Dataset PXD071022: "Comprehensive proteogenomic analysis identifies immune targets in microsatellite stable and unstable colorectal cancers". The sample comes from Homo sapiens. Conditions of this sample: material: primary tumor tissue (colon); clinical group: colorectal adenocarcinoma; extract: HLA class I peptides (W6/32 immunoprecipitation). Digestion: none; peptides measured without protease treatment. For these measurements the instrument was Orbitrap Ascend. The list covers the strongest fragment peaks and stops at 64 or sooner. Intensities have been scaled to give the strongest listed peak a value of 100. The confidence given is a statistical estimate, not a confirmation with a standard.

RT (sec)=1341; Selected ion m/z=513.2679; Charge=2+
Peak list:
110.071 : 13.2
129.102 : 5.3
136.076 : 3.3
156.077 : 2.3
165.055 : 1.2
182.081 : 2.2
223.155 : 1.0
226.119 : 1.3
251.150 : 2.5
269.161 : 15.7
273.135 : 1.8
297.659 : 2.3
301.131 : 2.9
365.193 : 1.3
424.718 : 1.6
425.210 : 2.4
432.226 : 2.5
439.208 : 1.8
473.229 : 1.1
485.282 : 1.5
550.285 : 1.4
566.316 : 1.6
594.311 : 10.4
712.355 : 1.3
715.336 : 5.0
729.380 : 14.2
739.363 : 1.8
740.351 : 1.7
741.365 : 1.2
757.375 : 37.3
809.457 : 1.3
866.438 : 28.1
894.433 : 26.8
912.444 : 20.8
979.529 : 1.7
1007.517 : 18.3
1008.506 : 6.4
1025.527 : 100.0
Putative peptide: QRATHYHL
Est. probability: 0.99
Also possible: n/a
Protein match: E3 ubiquitin-protein ligase RNF213 (RNF213, Q63HN8); Protein positions: 1206-1213; Protein's organism: Homo sapiens; Measured neutral mass: 1024.521 Da; Residues the ladder does not order: Q1-R2, A3-H5
Identified fragments: {"110.071": "imm. H", "136.076": "imm. Y", "251.150": "y2-H2O", "269.161": "y2", "297.659": "b5^2+", "432.226": "y3", "439.208": "b7-NH3^2+", "566.316": "a5", "594.311": "b5", "729.380": "a6", "739.363": "b6-H2O", "740.351": "b6-NH3", "741.365": "y6", "757.375": "b6", "866.438": "a7", "894.433": "b7", "1025.527": "precursor"}